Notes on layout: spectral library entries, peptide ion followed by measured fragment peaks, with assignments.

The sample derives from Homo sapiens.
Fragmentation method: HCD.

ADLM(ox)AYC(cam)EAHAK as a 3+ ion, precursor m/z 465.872
m/z = 120.08 int = 18
m/z = 129.07 int = 11
m/z = 129.10 int = 47 annotation = y1-H2O
m/z = 130.09 int = 24 annotation = y1-NH3
m/z = 133.04 int = 24 annotation = immonium C(cam)
m/z = 136.08 int = 100 annotation = immonium Y
m/z = 141.07 int = 59
m/z = 147.11 int = 35 annotation = y1
m/z = 159.08 int = 34 annotation = a2
m/z = 165.10 int = 15
m/z = 167.09 int = 14
m/z = 175.12 int = 27
m/z = 180.10 int = 63
m/z = 181.10 int = 11
m/z = 181.11 int = 15 annotation = internal-AH-CO
m/z = 187.07 int = 38 annotation = b2
m/z = 191.08 int = 33 annotation = internal-M(ox)A-CO
m/z = 195.09 int = 28
m/z = 197.13 int = 14
m/z = 201.12 int = 49 annotation = y2-NH3
m/z = 207.11 int = 37
m/z = 209.10 int = 37 annotation = internal-AH
m/z = 218.15 int = 36 annotation = y2
m/z = 219.08 int = 21 annotation = internal-M(ox)A
m/z = 229.12 int = 16 annotation = internal-DL
m/z = 240.10 int = 15
m/z = 260.20 int = 20
m/z = 261.13 int = 18 annotation = internal-LM(ox)
m/z = 300.16 int = 22 annotation = b3
m/z = 320.14 int = 11 annotation = internal-EAH-H2O
m/z = 332.16 int = 12 annotation = internal-LM(ox)A
m/z = 337.19 int = 15
m/z = 338.15 int = 13 annotation = internal-EAH
m/z = 354.16 int = 12
m/z = 355.21 int = 50 annotation = y3
m/z = 358.16 int = 13 annotation = y6 2+
m/z = 361.12 int = 14 annotation = internal-C(cam)EA
m/z = 376.15 int = 20 annotation = internal-DLM(ox)
m/z = 382.14 int = 14 annotation = internal-M(ox)AY
m/z = 382.52 int = 13
m/z = 426.25 int = 39 annotation = y4
m/z = 439.69 int = 16 annotation = y7 2+
m/z = 445.17 int = 11
m/z = 447.19 int = 26 annotation = b4
m/z = 475.22 int = 11 annotation = y8 2+
m/z = 486.29 int = 32
m/z = 498.18 int = 22 annotation = internal-C(cam)EAH
m/z = 508.22 int = 12
m/z = 516.73 int = 17
m/z = 555.29 int = 51 annotation = y5
m/z = 569.22 int = 15
m/z = 587.32 int = 13
m/z = 605.34 int = 18
m/z = 697.32 int = 12
m/z = 704.29 int = 13
m/z = 715.32 int = 97 annotation = y6
m/z = 732.28 int = 20
m/z = 735.36 int = 27
m/z = 736.37 int = 12
m/z = 803.33 int = 11
m/z = 878.38 int = 58 annotation = y7
m/z = 949.44 int = 61
m/z = 950.43 int = 15
m/z = 959.40 int = 14
Reliability: very high, 99%

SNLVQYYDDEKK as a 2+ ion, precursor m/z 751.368
m/z = 110.07 int = 2
m/z = 115.05 int = 2
m/z = 115.66 int = 2
m/z = 129.10 int = 21 annotation = y1-H2O
m/z = 130.09 int = 5 annotation = y1-NH3
m/z = 136.08 int = 16 annotation = immonium Y
m/z = 141.10 int = 4
m/z = 141.20 int = 2
m/z = 147.12 int = 3 annotation = y1
m/z = 150.18 int = 2
m/z = 157.06 int = 4
m/z = 157.10 int = 4
m/z = 169.10 int = 2
m/z = 174.09 int = 5 annotation = a2
m/z = 175.12 int = 3
m/z = 183.12 int = 2
m/z = 185.06 int = 5 annotation = b2-NH3
m/z = 185.09 int = 6
m/z = 185.17 int = 6 annotation = internal-LV-CO
m/z = 199.18 int = 2
m/z = 200.14 int = 4 annotation = internal-NL-CO
m/z = 201.13 int = 3
m/z = 202.09 int = 100 annotation = b2
m/z = 203.11 int = 2
m/z = 204.34 int = 2
m/z = 213.16 int = 2 annotation = internal-LV
m/z = 217.08 int = 2
m/z = 227.18 int = 2
m/z = 228.14 int = 13 annotation = internal-NL
m/z = 237.82 int = 2
m/z = 242.33 int = 2
m/z = 275.21 int = 11 annotation = y2
m/z = 287.18 int = 6 annotation = a3
m/z = 315.14 int = 5
m/z = 315.17 int = 72 annotation = b3
m/z = 330.15 int = 4
m/z = 348.16 int = 10
m/z = 368.24 int = 4
m/z = 369.22 int = 4
m/z = 386.24 int = 4 annotation = y3-H2O
m/z = 404.25 int = 6 annotation = y3
m/z = 405.21 int = 4
m/z = 414.24 int = 10 annotation = b4
m/z = 447.23 int = 4
m/z = 519.29 int = 5 annotation = y4
m/z = 621.29 int = 4
m/z = 634.32 int = 6 annotation = y5
m/z = 784.36 int = 17
m/z = 797.38 int = 17 annotation = y6
m/z = 839.41 int = 6
m/z = 855.40 int = 28
m/z = 954.48 int = 19
m/z = 960.45 int = 34 annotation = y7
m/z = 1002.47 int = 12
m/z = 1067.08 int = 4
m/z = 1070.49 int = 6 annotation = y8-H2O
m/z = 1071.48 int = 28 annotation = y8-NH3
m/z = 1088.51 int = 28 annotation = y8
m/z = 1117.53 int = 15
m/z = 1187.57 int = 27 annotation = y9
m/z = 1189.60 int = 11
m/z = 1204.56 int = 6
m/z = 1301.63 int = 22
m/z = 1488.34 int = 3
Reliability: very high, 99%